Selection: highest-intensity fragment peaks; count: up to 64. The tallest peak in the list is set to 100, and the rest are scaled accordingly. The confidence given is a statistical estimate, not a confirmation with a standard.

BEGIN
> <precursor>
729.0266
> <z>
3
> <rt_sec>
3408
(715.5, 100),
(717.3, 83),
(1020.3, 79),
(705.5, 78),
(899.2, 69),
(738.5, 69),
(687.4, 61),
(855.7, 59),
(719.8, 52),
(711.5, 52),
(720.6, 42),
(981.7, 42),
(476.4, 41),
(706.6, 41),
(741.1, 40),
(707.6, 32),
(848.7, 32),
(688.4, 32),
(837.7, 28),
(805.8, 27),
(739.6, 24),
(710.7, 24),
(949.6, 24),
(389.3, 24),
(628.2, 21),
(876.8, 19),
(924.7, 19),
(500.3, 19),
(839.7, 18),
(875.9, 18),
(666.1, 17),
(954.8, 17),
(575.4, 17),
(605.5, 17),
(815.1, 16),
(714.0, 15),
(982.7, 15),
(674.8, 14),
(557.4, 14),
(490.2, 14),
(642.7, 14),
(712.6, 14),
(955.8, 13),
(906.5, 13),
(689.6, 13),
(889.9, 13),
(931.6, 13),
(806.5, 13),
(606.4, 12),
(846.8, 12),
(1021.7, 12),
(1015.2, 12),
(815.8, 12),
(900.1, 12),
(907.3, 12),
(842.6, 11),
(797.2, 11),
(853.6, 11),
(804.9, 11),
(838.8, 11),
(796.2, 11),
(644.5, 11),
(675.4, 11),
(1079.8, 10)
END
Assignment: QFTISGAPESGEGSVYVSEIK, probability 0.99
Modified residues: none | Elemental formula: C96H149N23O35 | Mass error: -0.3 ppm | Backbone bonds with an ion: 12 of 20 | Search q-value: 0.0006 | Species: Butyrivibrio fibrisolvens | Neutral mass: 2184.058 Da | Residues the ladder does not order: Q1-I4, G6-A7, P8-E9, S10-E12, E19-I20
Explained peaks: 389.3: y3+, 476.4: y4+, 575.4: y5+, 738.5: y6+, 837.7: y7+, 924.7: y8+, 981.7: y9+, 628.2: y12++, 741.1: y14++, 804.9: y16++, 848.7: y17++, 705.5: b7+, 931.6: b9+, 855.7: b17++, 899.2: b18++, 1020.3: b20++, 557.4: y5-H2O+, 687.4: b7-H2O+, 666.1: b14-H2O++, 715.5: b15-H2O++, 688.4: b7-H2O+ isotope, 706.6: b7+ isotope, 739.6: y6+ isotope, 838.8: y7+ isotope, 982.7: y9+ isotope

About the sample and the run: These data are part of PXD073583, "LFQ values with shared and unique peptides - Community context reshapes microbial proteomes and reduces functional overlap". The sample: medium: YCFA medium. For digestion, trypsin was used. Which fragmentation method? CID. Fragment tolerance: 0.5 m/z.